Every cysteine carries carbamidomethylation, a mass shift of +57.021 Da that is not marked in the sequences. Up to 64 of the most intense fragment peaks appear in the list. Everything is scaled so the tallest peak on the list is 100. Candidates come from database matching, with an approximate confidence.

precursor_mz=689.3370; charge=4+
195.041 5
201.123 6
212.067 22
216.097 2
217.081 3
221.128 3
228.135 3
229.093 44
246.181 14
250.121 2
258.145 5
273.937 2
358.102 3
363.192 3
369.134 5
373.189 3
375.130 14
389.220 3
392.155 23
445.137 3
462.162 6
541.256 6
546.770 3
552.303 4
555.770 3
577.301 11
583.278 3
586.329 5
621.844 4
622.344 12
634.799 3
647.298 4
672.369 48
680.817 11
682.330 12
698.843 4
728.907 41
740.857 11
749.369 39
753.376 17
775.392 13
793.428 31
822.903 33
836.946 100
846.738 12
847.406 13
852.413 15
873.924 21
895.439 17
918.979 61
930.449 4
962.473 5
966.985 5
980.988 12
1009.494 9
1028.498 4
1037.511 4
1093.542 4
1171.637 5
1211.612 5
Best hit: SLCAHLAAANTFTQDHLQKEENQK [almost certain, 99%]
Modified residues: only the fixed ones | Calculated monoisotopic mass: 2753.3191 Da | Precursor error: -0.1 ppm | Share of listed intensity explained: 26% | Backbone bonds with an ion: 12 of 23 | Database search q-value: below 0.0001 | Order taken from the database: S1-L2, C3-H5, Q14-D15, H16-Q18, E20-K24
Matched peaks: 749.369 -> y12^2, 822.903 -> y13^2, 895.439 -> b9, 753.376 -> b7, 775.392 -> y6, 682.330 -> b6, 577.301 -> y9^2, 740.857 -> y12-NH3^2, 1009.494 -> b10, 201.123 -> b2, 258.145 -> y2-NH3, 369.134 -> internal CAH, 930.449 -> y15^2, 1028.498 -> y18-NH3^2, 647.298 -> y5, 698.843 -> y11^2, 1093.542 -> y19^2, 546.770 -> b11-H2O^2, 555.770 -> b11^2

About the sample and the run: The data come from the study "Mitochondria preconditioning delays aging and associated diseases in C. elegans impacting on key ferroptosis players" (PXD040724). Sample origin: Caenorhabditis elegans. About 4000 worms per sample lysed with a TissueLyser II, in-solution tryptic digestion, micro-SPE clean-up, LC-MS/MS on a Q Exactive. Sample conditions: material: whole worms; extract: tryptic digest of worm lysate. The protease used was trypsin. Instrument: Q Exactive.